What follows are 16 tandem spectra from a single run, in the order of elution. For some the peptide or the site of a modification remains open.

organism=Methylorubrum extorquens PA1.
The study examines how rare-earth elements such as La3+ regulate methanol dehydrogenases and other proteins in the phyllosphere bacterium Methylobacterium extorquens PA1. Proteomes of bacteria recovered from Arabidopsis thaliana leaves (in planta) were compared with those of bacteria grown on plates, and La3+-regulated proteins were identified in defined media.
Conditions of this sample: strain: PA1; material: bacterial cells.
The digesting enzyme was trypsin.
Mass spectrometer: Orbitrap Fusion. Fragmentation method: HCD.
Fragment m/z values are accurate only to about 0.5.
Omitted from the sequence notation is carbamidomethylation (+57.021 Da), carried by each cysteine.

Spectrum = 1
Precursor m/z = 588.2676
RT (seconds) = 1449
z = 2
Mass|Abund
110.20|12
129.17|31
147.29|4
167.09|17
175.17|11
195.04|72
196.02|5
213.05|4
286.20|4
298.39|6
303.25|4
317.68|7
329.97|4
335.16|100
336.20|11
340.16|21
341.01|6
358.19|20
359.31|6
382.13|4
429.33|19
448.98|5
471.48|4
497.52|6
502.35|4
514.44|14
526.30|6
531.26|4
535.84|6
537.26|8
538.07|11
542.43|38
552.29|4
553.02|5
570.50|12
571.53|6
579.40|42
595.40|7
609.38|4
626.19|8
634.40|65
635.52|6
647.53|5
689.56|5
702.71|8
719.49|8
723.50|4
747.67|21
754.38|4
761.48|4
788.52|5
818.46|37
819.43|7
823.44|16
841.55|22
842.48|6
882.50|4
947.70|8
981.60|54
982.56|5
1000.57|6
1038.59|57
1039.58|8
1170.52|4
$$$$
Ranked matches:
  HGYALPSDCR - confident
Modifications: only the fixed ones
Formula: C49H74N16O16S
Error: +1.4 ppm
Explained intensity: 72%
Bonds covered: 8 of 9
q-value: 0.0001
From protein: phosphoenolpyruvate--protein phosphotransferase (ptsP, A0A2N9AWY4)
Protein positions: 592-601
Precursor neutral mass: 1174.521 Da
Identified fragments: a2 at 167.09, y1 at 175.17, b2 at 195.04, y2 at 335.16, b3-H2O at 340.16, b3 at 358.19, b3 isotope at 359.31, b4 at 429.33, a5 at 514.44, y4 at 537.26, b5 at 542.43, p-H2O++ at 579.40, y5 at 634.40, y5 isotope at 635.52, y6 at 747.67, y7 at 818.46, y7 isotope at 819.43, b8-H2O at 823.44, b8 at 841.55, b8 isotope at 842.48, y8 at 981.60, y8 isotope at 982.56, y9 at 1038.59, y9 isotope at 1039.58

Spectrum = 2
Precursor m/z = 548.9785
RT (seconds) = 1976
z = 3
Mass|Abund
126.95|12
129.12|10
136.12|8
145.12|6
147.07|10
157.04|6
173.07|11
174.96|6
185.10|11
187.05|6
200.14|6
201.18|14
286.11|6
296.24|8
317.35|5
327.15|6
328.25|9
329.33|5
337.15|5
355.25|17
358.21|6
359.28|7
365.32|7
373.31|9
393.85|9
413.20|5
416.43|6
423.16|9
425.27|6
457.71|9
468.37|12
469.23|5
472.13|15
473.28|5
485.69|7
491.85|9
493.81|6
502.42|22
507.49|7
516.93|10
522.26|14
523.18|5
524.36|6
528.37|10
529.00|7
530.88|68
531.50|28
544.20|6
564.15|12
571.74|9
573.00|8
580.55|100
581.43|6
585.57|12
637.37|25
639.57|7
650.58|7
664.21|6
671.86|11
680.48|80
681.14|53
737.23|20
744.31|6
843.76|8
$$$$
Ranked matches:
  GDLSLVGPRPHAVQAK - confident
Modifications: none
Formula: C72H121N23O21
Error: +1.8 ppm
Explained intensity: 52%
Bonds covered: 8 of 15
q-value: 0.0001
Precursor neutral mass: 1643.914 Da
Identified fragments: y1-H2O at 129.12, a2 at 145.12, y1 at 147.07, b2 at 173.07, y2-H2O at 200.14, y2-NH3 at 201.18, b3 at 286.11, y3-H2O at 328.25, b4-H2O at 355.25, b4 at 373.31, b5-H2O at 468.37, y14+++ at 491.85, y9++ at 502.42, y10++ at 530.88, y11++ at 580.55, y12++ at 637.37, b13++ at 650.58, y13++ at 680.48, y14++ at 737.23

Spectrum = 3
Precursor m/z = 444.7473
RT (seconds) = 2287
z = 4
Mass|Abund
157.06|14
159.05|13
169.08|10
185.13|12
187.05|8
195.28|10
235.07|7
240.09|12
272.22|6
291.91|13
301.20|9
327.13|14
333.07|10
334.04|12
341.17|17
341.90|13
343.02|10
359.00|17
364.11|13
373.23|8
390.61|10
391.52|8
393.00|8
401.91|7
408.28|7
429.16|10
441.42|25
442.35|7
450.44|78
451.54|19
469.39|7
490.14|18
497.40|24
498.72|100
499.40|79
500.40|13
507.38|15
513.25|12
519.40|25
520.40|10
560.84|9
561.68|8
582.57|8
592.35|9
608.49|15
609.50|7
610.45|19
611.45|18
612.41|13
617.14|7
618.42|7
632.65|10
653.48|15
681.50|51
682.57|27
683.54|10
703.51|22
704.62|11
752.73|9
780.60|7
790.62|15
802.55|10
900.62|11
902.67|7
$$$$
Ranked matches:
  SGRPVIAVPPGHTGFAGR - confident
Modifications: none
Formula: C79H126N26O21
Error: +0.6 ppm
Explained intensity: 38%
Bonds covered: 8 of 17
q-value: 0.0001
Precursor neutral mass: 1774.960 Da
Identified fragments: b3 at 301.20, y8++ at 401.91, y4 or y9++ at 450.44, a5 at 469.39, b5 at 497.40, y10++ at 498.72, y5 at 507.38, a6 at 582.57, y6 at 608.49, y6 isotope at 609.50, b6 at 610.45, a7 at 653.48, b7 at 681.50, b7 isotope at 682.57, b8 at 780.60, y8 at 802.55

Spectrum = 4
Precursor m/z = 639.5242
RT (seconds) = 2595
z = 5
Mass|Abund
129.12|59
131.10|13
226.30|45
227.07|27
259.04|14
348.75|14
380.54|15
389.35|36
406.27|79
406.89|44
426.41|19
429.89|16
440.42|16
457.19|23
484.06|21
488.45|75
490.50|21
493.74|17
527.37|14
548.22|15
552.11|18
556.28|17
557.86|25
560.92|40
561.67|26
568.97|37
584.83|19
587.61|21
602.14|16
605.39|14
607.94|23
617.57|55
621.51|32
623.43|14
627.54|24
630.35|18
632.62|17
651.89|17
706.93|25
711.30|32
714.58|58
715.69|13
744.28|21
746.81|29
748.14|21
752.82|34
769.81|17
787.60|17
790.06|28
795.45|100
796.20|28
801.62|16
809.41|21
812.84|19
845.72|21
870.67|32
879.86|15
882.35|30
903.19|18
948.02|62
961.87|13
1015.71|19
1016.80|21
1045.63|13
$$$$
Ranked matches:
  GAPKPVASCAYAVKDCRPGPNGEPPEVLTR - probable
Modifications: only the fixed ones
Formula: C137H221N41O43S2
Error: +1.2 ppm
Explained intensity: 35%
Bonds covered: 10 of 29
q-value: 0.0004
Precursor neutral mass: 3192.585 Da
Identified fragments: b2 at 129.12, b3 or b5++ at 226.30, y3 at 389.35, y7++ at 406.27, y4 at 488.45, b11++ at 552.11, b12++ at 587.61, y5 at 617.57, b7 at 621.51, y6 at 714.58, y6 isotope at 715.69, b23+++ at 795.45, y17++ at 961.87

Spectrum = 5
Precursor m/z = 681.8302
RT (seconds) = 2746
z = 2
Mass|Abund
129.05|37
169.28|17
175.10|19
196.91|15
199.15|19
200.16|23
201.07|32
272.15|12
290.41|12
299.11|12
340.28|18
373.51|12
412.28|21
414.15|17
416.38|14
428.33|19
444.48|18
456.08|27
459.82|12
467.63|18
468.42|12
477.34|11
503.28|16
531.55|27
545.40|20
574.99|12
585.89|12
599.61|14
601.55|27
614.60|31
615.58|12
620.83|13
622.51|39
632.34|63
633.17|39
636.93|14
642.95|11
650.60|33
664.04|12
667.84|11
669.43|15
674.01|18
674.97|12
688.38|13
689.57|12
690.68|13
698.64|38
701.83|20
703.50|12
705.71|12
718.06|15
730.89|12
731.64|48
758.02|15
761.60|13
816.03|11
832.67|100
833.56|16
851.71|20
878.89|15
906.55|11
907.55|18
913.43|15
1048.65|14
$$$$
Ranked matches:
  SDGDGVTVGEALSR - probable
Modifications: none
Formula: C54H91N17O24
Error: +2.6 ppm
Explained intensity: 21%
Bonds covered: 2 of 13
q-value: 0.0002
Precursor neutral mass: 1361.646 Da
Identified fragments: y1 or a2 at 175.10, b6 at 531.55, y6 or b7 at 632.34, y7 at 731.64, y8 at 832.67, y8 isotope at 833.56

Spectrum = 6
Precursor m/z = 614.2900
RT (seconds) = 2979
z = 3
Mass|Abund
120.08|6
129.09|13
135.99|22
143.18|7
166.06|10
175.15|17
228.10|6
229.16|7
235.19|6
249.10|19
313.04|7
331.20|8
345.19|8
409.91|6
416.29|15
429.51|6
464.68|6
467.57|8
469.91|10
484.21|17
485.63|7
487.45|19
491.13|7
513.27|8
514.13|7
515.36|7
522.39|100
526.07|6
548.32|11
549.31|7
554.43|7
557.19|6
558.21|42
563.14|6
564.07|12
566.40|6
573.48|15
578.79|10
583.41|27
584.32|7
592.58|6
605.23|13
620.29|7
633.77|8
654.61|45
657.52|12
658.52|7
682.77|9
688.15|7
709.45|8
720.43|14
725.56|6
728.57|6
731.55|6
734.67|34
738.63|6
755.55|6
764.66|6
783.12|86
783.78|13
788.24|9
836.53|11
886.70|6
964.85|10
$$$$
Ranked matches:
  LYPCYETPEELDRR - probable
Modifications: only the fixed ones
Formula: C80H121N21O27S
Error: +1.1 ppm
Explained intensity: 40%
Bonds covered: 5 of 13
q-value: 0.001
From protein: Glutamate--tRNA ligase 2 (gltX2, A9W982)
Protein positions: 96-109
Precursor neutral mass: 1839.848 Da
Identified fragments: imm Y at 135.99, y2++ at 166.06, y1 at 175.15, a2 at 249.10, y2 at 331.20, y12+++ at 522.39, y10++ at 654.61, y11++ at 734.67, y12++ at 783.12

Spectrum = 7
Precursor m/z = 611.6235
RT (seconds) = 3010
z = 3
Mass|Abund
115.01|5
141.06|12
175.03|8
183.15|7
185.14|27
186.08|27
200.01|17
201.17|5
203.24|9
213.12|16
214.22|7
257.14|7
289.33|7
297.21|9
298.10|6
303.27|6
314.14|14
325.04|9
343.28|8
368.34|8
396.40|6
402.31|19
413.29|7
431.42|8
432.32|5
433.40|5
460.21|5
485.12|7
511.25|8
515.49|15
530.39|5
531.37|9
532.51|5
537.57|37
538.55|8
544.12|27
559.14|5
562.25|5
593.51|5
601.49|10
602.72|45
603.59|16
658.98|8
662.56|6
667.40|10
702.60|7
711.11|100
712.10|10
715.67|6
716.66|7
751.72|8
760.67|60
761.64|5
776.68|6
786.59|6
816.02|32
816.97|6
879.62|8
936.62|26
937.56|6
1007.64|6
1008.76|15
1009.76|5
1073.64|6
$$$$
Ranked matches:
  GGAQVSEMHCNFLINR - confident
Modifications: only the fixed ones
Formula: C76H121N25O24S2
Error: +1.6 ppm
Explained intensity: 51%
Bonds covered: 14 of 15
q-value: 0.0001
From protein: UDP-N-acetylenolpyruvoylglucosamine reductase (murB, A9VWV7)
Protein positions: 253-268
Precursor neutral mass: 1831.849 Da
Identified fragments: b2 at 115.01, y1 at 175.03, b3 at 186.08, y2 at 289.33, b4-NH3 at 297.21, b4 at 314.14, y3 at 402.31, b5 at 413.29, y4 at 515.49, y8++ at 537.57, y9++ at 602.72, y5 at 662.56, y10++ at 667.40, y11++ at 711.11, b13++ at 716.66, y12++ at 760.67, y6 at 776.68, y7 at 936.62, y7 isotope at 937.56, y8 at 1073.64

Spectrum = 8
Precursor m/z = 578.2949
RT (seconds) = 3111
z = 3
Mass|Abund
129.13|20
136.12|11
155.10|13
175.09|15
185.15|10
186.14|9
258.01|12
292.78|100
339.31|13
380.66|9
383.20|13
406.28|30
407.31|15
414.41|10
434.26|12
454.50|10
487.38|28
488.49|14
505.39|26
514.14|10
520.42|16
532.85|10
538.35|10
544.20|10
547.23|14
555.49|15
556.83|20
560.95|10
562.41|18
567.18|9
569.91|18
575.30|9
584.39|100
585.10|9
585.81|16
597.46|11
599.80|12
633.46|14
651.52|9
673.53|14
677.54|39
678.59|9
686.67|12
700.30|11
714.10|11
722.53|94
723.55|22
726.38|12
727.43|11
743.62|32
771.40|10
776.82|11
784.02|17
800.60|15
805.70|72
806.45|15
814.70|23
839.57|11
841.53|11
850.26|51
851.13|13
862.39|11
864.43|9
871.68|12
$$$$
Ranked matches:
  FPLQAGEQGQTAVMQK - probable
Modifications: none
Formula: C75H121N21O24S
Error: +0.8 ppm
Explained intensity: 18%
Bonds covered: 6 of 15
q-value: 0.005
From protein: Protein-export membrane protein SecF (secF, A0A1S1PA29)
Protein positions: 96-111
Precursor neutral mass: 1731.863 Da
Identified fragments: y3 at 406.28, y4 at 505.39, b6-NH3 at 597.46, y6 at 677.54, y6 isotope at 678.59, b7 at 743.62, y7 at 805.70, b8 at 871.68

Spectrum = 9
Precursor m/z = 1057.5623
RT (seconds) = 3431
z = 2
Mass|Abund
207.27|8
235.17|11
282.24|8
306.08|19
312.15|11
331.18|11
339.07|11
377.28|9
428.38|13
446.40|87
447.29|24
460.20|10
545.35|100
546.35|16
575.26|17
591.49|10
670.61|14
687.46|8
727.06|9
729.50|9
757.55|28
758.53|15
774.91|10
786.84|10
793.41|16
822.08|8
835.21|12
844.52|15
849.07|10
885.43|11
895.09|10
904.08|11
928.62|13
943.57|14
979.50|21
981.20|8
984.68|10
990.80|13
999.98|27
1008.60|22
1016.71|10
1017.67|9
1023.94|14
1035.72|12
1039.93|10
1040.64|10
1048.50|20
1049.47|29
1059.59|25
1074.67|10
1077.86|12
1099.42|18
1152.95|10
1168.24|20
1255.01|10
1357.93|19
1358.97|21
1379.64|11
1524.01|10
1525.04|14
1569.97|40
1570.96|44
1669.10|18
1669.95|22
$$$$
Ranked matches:
  AYAIATPERSPSLPDVPTTK - probable
Modifications: none
Formula: C94H152N24O31
Error: +2.1 ppm
Explained intensity: 46%
Bonds covered: 6 of 19
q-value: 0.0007
Precursor neutral mass: 2113.110 Da
Identified fragments: a2 at 207.27, b2 at 235.17, b3 at 306.08, y4-H2O at 428.38, y4 at 446.40, y4 isotope at 447.29, y5 at 545.35, y5 isotope at 546.35, b6 at 591.49, y7 at 757.55, y7 isotope at 758.53, b16++ at 835.21, p-H2O++ at 1048.50, b13 at 1357.93, y14 at 1524.01, b15 at 1569.97, b15 isotope at 1570.96, b16 at 1669.10, b16 isotope at 1669.95

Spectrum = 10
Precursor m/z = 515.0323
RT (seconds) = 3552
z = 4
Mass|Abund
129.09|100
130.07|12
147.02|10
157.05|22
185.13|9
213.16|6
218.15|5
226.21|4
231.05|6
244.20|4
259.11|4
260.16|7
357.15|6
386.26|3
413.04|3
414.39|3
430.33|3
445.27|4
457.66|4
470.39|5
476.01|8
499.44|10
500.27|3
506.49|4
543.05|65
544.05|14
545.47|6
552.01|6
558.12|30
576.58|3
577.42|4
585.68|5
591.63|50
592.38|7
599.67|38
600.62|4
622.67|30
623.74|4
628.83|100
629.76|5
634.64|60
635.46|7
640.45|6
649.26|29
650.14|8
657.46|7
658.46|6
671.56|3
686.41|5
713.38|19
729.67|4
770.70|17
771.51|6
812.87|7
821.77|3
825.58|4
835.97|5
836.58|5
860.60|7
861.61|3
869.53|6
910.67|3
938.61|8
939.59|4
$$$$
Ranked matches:
  GVETMDKVISGIRPEANLK - confident
Modifications: none
Formula: C88H153N25O29S
Error: +0.7 ppm
Explained intensity: 56%
Bonds covered: 12 of 18
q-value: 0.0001
Precursor neutral mass: 2056.100 Da
Identified fragments: a2 or y1-H2O at 129.09, y1 at 147.02, b2 at 157.05, y2 at 260.16, y4 at 445.27, y13+++ at 476.01, y9++ at 499.44, y10++ at 543.05, y15+++ at 558.12, y16+++ at 591.63, y11++ at 599.67, y17+++ at 634.64, y12++ at 649.26, y13++ at 713.38, y14++ at 770.70, y15++ at 835.97

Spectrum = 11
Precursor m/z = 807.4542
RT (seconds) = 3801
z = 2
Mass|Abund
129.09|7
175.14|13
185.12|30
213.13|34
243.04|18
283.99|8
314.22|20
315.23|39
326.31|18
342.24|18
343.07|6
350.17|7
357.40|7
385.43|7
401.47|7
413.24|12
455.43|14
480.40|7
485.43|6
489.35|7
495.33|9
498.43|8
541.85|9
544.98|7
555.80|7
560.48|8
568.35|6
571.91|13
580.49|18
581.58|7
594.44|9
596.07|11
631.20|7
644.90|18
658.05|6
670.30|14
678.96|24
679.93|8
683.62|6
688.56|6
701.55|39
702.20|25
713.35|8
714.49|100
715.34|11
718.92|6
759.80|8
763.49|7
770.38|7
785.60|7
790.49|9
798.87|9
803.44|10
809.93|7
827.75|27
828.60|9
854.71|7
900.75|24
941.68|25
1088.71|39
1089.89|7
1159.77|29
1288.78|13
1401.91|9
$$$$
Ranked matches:
  LVIEAFNLPENAKR - confident
Modifications: none
Formula: C73H120N20O21
Error: +0.1 ppm
Explained intensity: 56%
Bonds covered: 8 of 13
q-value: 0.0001
From protein: CoA ester lyase (BK022_19255, A0A1S1P2F1)
Protein positions: 248-261
Precursor neutral mass: 1612.894 Da
Identified fragments: y1 at 175.14, a2 at 185.12, b2 at 213.13, b3 at 326.31, y3-NH3 at 357.40, b4 at 455.43, a5 at 498.43, y9++ at 544.98, y10++ at 580.49, y11++ at 644.90, y12++ at 701.55, y6 at 714.49, y6 isotope at 715.34, b7-NH3 at 770.38, p-H2O++ at 798.87, y7 at 827.75, y7 isotope at 828.60, b8 at 900.75, y8 at 941.68, y9 at 1088.71, y9 isotope at 1089.89, y10 at 1159.77, y11 at 1288.78, y12 at 1401.91

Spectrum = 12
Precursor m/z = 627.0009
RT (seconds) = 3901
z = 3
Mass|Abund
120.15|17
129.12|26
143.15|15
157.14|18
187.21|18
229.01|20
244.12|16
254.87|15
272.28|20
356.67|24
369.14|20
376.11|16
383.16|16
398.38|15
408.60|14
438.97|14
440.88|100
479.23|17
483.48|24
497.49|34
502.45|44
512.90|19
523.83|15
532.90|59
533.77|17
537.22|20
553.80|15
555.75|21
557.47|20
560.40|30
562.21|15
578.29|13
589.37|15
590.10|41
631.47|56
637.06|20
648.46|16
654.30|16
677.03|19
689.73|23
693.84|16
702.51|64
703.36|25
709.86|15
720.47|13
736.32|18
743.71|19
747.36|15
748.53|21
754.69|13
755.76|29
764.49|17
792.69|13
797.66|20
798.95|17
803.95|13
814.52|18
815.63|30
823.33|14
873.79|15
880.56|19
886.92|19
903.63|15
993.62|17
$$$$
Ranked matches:
  RPGGPETGGALALAEVMPR - probable
Modifications: none
Formula: C80H135N25O25S
Error: +1.4 ppm
Explained intensity: 36%
Bonds covered: 7 of 18
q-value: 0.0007
Precursor neutral mass: 1877.981 Da
Identified fragments: y2 at 272.28, y7++ at 408.60, b10++ at 440.88, b11++ at 497.49, y4 at 502.45, b12++ at 532.90, b13++ at 589.37, y5 at 631.47, b15++ at 689.73, y6 at 702.51, y6 isotope at 703.36, y7 at 815.63, b10 at 880.56, b11 at 993.62

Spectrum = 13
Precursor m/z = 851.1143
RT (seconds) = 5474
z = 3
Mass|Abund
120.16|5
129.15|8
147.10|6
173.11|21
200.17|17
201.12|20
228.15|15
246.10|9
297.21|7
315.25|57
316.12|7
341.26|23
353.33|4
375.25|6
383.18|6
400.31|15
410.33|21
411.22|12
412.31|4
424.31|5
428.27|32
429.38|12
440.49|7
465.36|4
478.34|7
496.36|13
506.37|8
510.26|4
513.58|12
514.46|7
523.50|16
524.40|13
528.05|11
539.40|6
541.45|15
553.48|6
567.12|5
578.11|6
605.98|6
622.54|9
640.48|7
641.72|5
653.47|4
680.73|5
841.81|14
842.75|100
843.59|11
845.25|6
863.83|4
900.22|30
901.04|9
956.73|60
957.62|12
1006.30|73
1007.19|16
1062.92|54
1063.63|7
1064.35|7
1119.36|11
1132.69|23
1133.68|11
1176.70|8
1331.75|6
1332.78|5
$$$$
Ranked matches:
  SLNLLVLDPAALAKPDEVSDDEAR - probable
Modifications: none
Formula: C110H183N29O40
Error: +1.3 ppm
Explained intensity: 67%
Bonds covered: 11 of 23
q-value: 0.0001
Precursor neutral mass: 2550.321 Da
Identified fragments: a2 at 173.11, b2 at 201.12, y2-H2O at 228.15, y2 at 246.10, b3-H2O at 297.21, b3 at 315.25, y3 at 375.25, a4 at 400.31, b4-H2O at 410.33, b4 at 428.27, b4 isotope at 429.38, b5-H2O at 523.50, b5 at 541.45, b6-H2O at 622.54, b6 at 640.48, y16++ at 842.75, p-H2O+++ at 845.25, y17++ at 900.22, y18++ at 956.73, y19++ at 1006.30, y20++ at 1062.92, y21++ at 1119.36, y10 at 1132.69, y10 isotope at 1133.68, y12 at 1331.75, y12 isotope at 1332.78

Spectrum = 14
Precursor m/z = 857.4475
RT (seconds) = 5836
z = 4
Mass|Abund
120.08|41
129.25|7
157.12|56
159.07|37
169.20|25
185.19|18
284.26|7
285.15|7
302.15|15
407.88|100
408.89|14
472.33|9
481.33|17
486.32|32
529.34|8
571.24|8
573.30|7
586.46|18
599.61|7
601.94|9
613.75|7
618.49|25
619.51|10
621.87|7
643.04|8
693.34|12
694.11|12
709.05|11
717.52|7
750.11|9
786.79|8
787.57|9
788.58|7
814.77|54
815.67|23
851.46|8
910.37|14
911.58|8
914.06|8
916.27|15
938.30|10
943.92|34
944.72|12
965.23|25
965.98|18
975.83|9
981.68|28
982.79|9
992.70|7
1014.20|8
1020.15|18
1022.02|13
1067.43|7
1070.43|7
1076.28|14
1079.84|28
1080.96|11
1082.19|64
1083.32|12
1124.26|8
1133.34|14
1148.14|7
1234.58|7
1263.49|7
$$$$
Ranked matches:
  AIWDITGKGNDVDIVFEHPGEATFPVSTLVAK - confident
Modifications: none
Formula: C157H240N38O48
Error: +3.0 ppm
Explained intensity: 51%
Bonds covered: 11 of 31
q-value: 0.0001
From protein: Alcohol dehydrogenase (adhA, Q49134)
Protein positions: 292-323
Precursor neutral mass: 3425.761 Da
Identified fragments: imm F at 120.08, y1-H2O at 129.25, a2 at 157.12, imm W at 159.07, b2 at 185.19, y8++ at 407.88, y9++ at 481.33, b4 at 486.32, b11++ at 586.46, y6 at 618.49, y6 isotope at 619.51, b13++ at 693.34, y14++ at 709.05, y7 at 717.52, b14++ at 750.11, y8 at 814.77, y8 isotope at 815.67, y27+++ at 943.92, y18++ at 965.23, y19++ at 1022.02

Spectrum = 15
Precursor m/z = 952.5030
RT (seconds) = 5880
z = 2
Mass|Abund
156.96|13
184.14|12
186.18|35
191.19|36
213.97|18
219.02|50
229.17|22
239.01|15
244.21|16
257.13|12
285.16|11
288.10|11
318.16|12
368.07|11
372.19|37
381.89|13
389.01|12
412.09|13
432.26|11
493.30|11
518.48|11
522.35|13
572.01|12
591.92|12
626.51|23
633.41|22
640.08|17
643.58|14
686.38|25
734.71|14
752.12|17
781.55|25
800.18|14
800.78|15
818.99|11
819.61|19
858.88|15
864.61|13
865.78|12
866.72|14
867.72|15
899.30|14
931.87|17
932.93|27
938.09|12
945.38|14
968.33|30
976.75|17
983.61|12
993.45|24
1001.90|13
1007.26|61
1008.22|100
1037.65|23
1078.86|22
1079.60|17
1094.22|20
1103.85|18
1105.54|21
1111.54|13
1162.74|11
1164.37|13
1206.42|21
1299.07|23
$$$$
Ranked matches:
  AAAQGGGSGIPTGPVGRPEPK - possible
Precursor neutral mass: 1902.991 Da
Identified fragments: a3 at 186.18, b3 at 213.97, y2 at 244.21, y5 at 626.51, b12 at 968.33, y10 at 1037.65, b14-NH3 at 1105.54

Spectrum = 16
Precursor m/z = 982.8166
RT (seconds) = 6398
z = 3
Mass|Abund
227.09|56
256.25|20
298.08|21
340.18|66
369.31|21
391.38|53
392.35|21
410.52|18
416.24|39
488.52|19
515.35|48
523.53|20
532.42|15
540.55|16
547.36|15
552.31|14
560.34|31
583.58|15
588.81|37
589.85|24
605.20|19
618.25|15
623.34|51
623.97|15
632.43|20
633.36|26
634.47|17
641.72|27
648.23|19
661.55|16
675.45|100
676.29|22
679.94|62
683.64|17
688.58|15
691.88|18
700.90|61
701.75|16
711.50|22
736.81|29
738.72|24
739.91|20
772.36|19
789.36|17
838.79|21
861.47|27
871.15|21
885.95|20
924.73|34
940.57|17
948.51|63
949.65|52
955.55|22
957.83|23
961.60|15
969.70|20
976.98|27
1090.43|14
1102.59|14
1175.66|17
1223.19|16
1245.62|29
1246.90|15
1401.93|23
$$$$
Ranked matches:
  IAACPVCLYAGSLVAPEILSWCPDGAR - probable
Modifications: only the fixed ones
Formula: C130H204N34O38S3
Error: +1.4 ppm
Explained intensity: 36%
Bonds covered: 11 of 26
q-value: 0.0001
Precursor neutral mass: 2945.428 Da
Identified fragments: b3 at 256.25, b4 at 416.24, y5 at 515.35, b10++ at 560.34, y6 at 675.45, y6 isotope at 676.29, b13-H2O++ at 679.94, y12++ at 700.90, y13++ at 736.81, b14++ at 738.72, b7 at 772.36, y7 at 861.47, y16++ at 885.95, y8 at 948.51, p-H2O+++ at 976.98, b12-H2O at 1245.62